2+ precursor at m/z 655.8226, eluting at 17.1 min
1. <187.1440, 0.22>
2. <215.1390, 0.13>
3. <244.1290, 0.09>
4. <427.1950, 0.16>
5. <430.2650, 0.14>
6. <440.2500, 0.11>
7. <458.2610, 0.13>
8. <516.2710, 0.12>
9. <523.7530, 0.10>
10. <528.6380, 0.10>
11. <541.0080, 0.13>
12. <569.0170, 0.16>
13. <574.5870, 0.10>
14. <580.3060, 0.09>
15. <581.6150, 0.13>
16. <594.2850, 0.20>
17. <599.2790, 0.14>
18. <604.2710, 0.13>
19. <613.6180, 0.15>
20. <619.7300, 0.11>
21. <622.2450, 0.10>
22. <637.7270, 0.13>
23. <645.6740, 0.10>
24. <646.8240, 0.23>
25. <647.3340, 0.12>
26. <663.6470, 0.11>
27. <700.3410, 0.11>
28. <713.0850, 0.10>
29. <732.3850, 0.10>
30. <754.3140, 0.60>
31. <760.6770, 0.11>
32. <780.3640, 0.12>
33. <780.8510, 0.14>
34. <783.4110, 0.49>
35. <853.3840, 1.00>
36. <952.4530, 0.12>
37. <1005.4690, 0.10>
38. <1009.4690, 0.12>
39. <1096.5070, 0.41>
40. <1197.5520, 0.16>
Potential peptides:
  LTSGVVC(cam)SSASSR (prob. 99%)
Mods: carbamidomethylation on C7
Calculated mass: 1309.6296 Da
From protein: Uncharacterized protein (TGME49_235360, S8G538)
Organism: Toxoplasma gondii
Measured neutral mass: 1309.631 Da
Stretches of unproven order: S8-R13
Peaks accounted for: 187.1440 -> a2 | 215.1390 -> b2 | 244.1290 -> int(SGV) | 427.1950 -> y8^2 | 430.2650 -> a5 | 440.2500 -> b5-18 | 458.2610 -> b5 | 594.2850 -> y6 | 599.2790 -> y12^2 | 754.3140 -> y7 | 853.3840 -> y8 | 952.4530 -> y9 | 1009.4690 -> y10 | 1096.5070 -> y11 | 1197.5520 -> y12

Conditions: Sample species: Toxoplasma gondii ME49. Conditions of this sample: extract: streptavidin enrichment of biotinylated proteins, in-gel tryptic digest. The digest was prepared with trypsin.